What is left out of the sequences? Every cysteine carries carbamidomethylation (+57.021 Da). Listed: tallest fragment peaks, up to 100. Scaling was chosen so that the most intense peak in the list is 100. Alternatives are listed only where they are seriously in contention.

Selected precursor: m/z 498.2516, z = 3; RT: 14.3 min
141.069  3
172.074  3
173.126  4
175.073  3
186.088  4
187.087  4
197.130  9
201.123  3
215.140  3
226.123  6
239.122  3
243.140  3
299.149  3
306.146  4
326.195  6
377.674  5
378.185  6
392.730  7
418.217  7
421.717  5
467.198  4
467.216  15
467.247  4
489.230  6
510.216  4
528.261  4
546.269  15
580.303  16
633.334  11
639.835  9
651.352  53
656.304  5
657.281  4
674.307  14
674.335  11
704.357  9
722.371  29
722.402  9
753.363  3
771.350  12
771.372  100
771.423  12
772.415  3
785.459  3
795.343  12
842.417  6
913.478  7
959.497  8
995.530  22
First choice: HTEVLAAPQQNER
Chance of being right: 0.98
Monoisotopic mass: 1491.7430 Da
Mass error: -6.7 ppm
Share of listed intensity explained: 56%
Backbone bonds with an ion: 6 of 12
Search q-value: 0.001
Protein: t-SNARE coiled-coil homology domain-containing protein (T265_00165, A0A075AK11)
Protein positions: 124-136
Protein's organism: Opisthorchis viverrini
Neutral mass: 1491.733 Da
Peak annotations: y6-NH3++ 377.674 | y7++ 421.717 | b4+ 467.216 | y4-H2O+ 528.261 | y4+ 546.269 | b5+ 580.303 | b6-H2O+ 633.334 | b6+ 651.352 | y5-H2O+ 656.304 | y5+ 674.335 | b7+ 722.371 | y6-H2O+ 753.363 | y6+ 771.372 | y7+ 842.417

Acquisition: Organism(s): Opisthorchis viverrini. Sample details: material: extracellular vesicles pelleting at 15,000 g (microvesicles); extract: EV cargo (luminal) proteins. Digestion protease: trypsin. The experiment used TripleTOF 6600 as its mass spectrometer.